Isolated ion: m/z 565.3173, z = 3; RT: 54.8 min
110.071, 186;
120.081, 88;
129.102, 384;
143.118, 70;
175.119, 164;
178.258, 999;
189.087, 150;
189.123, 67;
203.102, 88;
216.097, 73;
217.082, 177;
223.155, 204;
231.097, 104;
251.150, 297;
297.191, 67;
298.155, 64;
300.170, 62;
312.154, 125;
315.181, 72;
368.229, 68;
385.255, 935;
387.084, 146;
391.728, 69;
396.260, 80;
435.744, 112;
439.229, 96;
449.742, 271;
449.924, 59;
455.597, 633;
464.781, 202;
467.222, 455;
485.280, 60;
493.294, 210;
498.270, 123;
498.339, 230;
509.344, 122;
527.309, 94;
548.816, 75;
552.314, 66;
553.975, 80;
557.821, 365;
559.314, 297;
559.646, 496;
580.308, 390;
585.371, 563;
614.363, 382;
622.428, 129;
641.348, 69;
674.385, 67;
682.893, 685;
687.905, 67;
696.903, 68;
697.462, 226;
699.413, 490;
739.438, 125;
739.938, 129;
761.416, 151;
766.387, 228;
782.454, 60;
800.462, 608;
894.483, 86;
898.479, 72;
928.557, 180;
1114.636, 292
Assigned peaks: 175.119 -> y1 +R | 385.255 -> y3 +PL | 498.339 -> y4 +L | 585.371 -> y5 +S | 699.413 -> y6 +N | 800.462 -> y7 +T | 928.557 -> y8 +K | 464.781 -> y8++ | 1114.636 -> y9 +W | 557.821 -> y9++ | 614.363 -> y10++ +I | 682.893 -> y11++ +H | 455.597 -> y11+++ | 739.438 -> y12++ +L | 493.294 -> y12+++ | 217.082 -> b2 +DT | 467.222 -> b4 +LH | 580.308 -> b5 +I | 766.387 -> b6 +W | 894.483 -> b7 +K | 498.270 -> b8++ +T | 368.229 -> y3-NH3 | 782.454 -> y7-H2O | 391.728 -> y7-H2O++ | 548.816 -> y9-H2O++ | 674.385 -> y11-NH3++ | 312.154 -> b3-H2O | 439.229 -> b7-NH3++ | 189.087 -> a2 | 552.314 -> a5 | 559.314 -> prec-H2O+++ | 559.646 -> prec-NH3+++ | 216.097 -> internal TN | 223.155 -> internal LH-CO | 251.150 -> internal LH | 300.170 -> internal IW | 315.181 -> internal WK | 110.071 -> immonium H | 739.938 -> y12++ iso1
Peptide: DTLHIWKTNSLPLR - medium, 75%; DTIHIWKTNSLPLR - very low, 25%
These differ only by I and L, which have the same mass.
Observed mass: 1692.930 Da

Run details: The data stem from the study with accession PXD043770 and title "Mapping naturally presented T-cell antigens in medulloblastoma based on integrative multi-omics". Sample species: Homo sapiens. Sample details: material: brain tumor tissue; clinical group: medulloblastoma; extract: HLA class II immunoprecipitation (Tü39 and L243). Digestion protocol: none (no protease). Precursors were fragmented using HCD; instrument: Orbitrap Fusion Lumos.